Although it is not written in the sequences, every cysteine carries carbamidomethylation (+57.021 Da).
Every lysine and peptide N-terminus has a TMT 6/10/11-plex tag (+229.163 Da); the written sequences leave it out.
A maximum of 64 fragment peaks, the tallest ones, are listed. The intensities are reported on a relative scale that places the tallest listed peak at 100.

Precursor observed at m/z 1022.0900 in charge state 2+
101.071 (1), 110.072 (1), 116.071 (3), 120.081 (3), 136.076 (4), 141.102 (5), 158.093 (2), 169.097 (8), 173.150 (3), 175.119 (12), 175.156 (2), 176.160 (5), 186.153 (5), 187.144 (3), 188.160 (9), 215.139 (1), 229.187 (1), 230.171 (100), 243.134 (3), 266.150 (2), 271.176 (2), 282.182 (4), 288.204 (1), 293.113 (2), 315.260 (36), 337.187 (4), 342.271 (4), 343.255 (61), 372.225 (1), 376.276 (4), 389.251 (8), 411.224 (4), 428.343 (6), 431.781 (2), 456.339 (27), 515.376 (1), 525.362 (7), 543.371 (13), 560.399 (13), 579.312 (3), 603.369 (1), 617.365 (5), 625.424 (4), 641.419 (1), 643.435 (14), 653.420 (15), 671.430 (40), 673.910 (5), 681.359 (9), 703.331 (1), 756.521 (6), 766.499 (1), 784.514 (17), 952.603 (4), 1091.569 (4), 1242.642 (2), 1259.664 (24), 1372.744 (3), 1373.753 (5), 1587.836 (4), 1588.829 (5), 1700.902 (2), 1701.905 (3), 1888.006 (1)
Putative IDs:
  IISQLPAPALEYETLR: 0.99
Mods: only the fixed ones; Theoretical neutral mass: 2042.1615 Da; Precursor mass error: +1.9 ppm; Cleavages seen: 10 of 15; Source protein: Dystonin (Dst, Q91ZU6); Residues: 5781-5796; Protein's organism: Mus musculus; Observed mass: 2042.165 Da; Residues whose order the peaks leave open: P6-A7, P8-E11, Y12-E13
Marked peaks:
101.071 1 imm Q
110.072 1 unassigned
116.071 3 unassigned
120.081 3 unassigned
136.076 4 imm Y
141.102 5 int. PA-CO
158.093 2 y1-NH3
169.097 8 int. PA
173.150 3 unassigned
175.119 12 y1
175.156 2 unassigned
176.160 5 unassigned
186.153 5 unassigned
187.144 3 int. TL-CO
188.160 9 unassigned
215.139 1 int. TL
229.187 1 unassigned
230.171 100 tag ion
243.134 3 int. LE
266.150 2 int. PAP
271.176 2 y2-NH3
282.182 4 int. LPA
288.204 1 y2
293.113 2 int. EY
315.260 36 a1
337.187 4 int. PAPA
342.271 4 unassigned
343.255 61 b1
372.225 1 y3-NH3
376.276 4 unassigned
389.251 8 y3
411.224 4 int. PALE
428.343 6 a2
431.781 2 unassigned
456.339 27 b2
515.376 1 a3
525.362 7 b3-H2O
543.371 13 b3
560.399 13 unassigned
579.312 3 int. PAPALE
603.369 1 unassigned
617.365 5 unassigned
625.424 4 unassigned
641.419 1 unassigned
643.435 14 a4
653.420 15 b4-H2O
671.430 40 b4
673.910 5 unassigned
681.359 9 y5
703.331 1 int. PALEYE
756.521 6 a5
766.499 1 b5-H2O
784.514 17 b5
952.603 4 b7
1091.569 4 y9
1242.642 2 y11-NH3
1259.664 24 y11
1372.744 3 y12
1373.753 5 unassigned
1587.836 4 y14
1588.829 5 y14 isotope
1700.902 2 unassigned
1701.905 3 unassigned
1888.006 1 unassigned

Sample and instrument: The sample originates from Mus musculus. Sample details: strain: C57BL/6 background; material: tibialis anterior muscle; health: mixed: healthy and Duchenne muscular dystrophy models; time: 80 weeks of age; multiplexed genotypes: wild type, mdx, mdx52 (3 mice each); fraction: IEF fraction 59. Digested with trypsin. The instrument in this experiment was Q Exactive; ions were fragmented by HCD.